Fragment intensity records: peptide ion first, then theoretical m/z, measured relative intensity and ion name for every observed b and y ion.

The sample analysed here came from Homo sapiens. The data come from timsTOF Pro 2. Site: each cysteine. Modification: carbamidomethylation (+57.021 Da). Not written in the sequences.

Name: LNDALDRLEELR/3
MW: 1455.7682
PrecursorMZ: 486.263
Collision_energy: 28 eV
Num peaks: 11
288.203 33 y2
343.161 21 b3
408.240 22 y6++
417.246 19 y3
465.754 48 y7++
522.296 100 y8++
557.814 35 y9++
615.328 31 y10++
659.372 27 y5
672.349 40 y11++
930.500 37 y7

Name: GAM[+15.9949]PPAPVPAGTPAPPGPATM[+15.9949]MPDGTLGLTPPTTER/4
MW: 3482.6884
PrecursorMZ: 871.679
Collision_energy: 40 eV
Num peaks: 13
276.101 72 b3
350.685 39 y6++
541.244 43 b6
603.310 46 y5
700.362 94 y6
793.398 56 y15++
801.410 100 y7
905.455 58 b10
971.516 65 y9
1063.524 93 b12
1127.048 55 y22++
1231.614 51 b14
1242.669 56 y12

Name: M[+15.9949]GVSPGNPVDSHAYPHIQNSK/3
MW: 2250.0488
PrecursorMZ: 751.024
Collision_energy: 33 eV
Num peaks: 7
304.133 86 b3
641.320 100 y11++
659.282 59 b7
748.368 67 y13++
930.953 89 y17++
974.469 48 y18++
1057.462 32 b11

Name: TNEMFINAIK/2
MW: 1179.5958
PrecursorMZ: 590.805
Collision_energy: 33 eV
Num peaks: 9
260.197 77 y2
331.234 60 y3
345.140 45 b3
445.277 81 y4
558.361 64 y5
705.429 65 y6
736.333 93 b6
836.470 57 y7
965.512 100 y8

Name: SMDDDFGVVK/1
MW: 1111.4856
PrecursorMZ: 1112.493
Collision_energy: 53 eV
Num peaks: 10
246.181 55 y2
345.250 61 y3
402.271 51 y4
549.340 100 y5
664.366 47 y6
768.250 40 b7
779.393 14 y7
867.319 61 b8
894.420 41 y8
966.387 35 b9

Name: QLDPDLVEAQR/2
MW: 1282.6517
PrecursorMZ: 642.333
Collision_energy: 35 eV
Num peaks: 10
303.178 24 y2
357.177 72 b3
503.257 73 y4
602.326 100 y5
715.410 39 y6
830.437 52 y7
910.452 33 b8
927.489 67 y8
1042.516 59 y9
1155.600 40 y10

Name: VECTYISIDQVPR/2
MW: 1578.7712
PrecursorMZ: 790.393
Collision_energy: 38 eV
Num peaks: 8
389.149 90 b3
614.326 67 y5
653.260 68 b5
727.410 80 y6
814.442 82 y7
927.526 100 y8
1090.589 38 y9
1351.667 58 y11

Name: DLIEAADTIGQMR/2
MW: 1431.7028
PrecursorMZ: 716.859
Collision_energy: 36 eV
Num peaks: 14
306.159 65 y2
342.202 6 b3
434.218 38 y3
471.245 59 b4
491.239 76 y4
542.282 71 b5
604.324 62 y5
613.319 49 b6
705.371 60 y6
820.398 16 y7
829.394 34 b8
891.435 30 y8
962.472 100 y9
1091.515 26 y10

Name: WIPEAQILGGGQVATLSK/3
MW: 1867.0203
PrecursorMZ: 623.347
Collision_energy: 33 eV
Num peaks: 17
300.171 55 b2
448.277 63 y4
459.256 24 y10++
519.314 61 y5
526.266 51 b4
597.303 34 b5
618.382 11 y6
636.370 33 y13++
725.362 50 b6
784.936 51 y16++
803.462 35 y8
838.446 28 b7
841.478 49 y17++
860.484 44 y9
917.505 100 y10
1030.589 28 y11
1143.673 22 y12

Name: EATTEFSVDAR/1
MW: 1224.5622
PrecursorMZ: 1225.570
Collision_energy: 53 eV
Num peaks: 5
246.156 79 y2
302.135 100 b3
361.183 89 y3
694.352 93 y6
865.394 57 b8

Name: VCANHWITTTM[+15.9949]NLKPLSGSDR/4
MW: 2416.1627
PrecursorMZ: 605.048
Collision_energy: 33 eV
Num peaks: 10
366.188 92 y7++
521.231 40 y5
543.799 100 y10++
634.315 25 y6
667.840 69 y12++
731.368 32 y7
768.888 79 y14++
825.430 32 y15++
918.470 22 y16++
1086.590 44 y10

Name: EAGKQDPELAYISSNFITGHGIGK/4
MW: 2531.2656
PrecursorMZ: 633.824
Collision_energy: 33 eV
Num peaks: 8
565.801 100 y11++
568.320 9 y6
629.289 94 b6
665.859 94 y13++
929.520 61 y9
932.460 87 b17++
1039.505 37 b10
1043.563 77 y10

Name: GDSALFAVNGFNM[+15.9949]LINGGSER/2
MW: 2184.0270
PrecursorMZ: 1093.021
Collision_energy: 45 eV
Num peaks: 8
391.194 86 y3
444.209 94 b5
448.215 74 y4
505.237 29 y5
591.277 49 b6
662.314 61 b7
761.383 34 b8
875.426 100 b9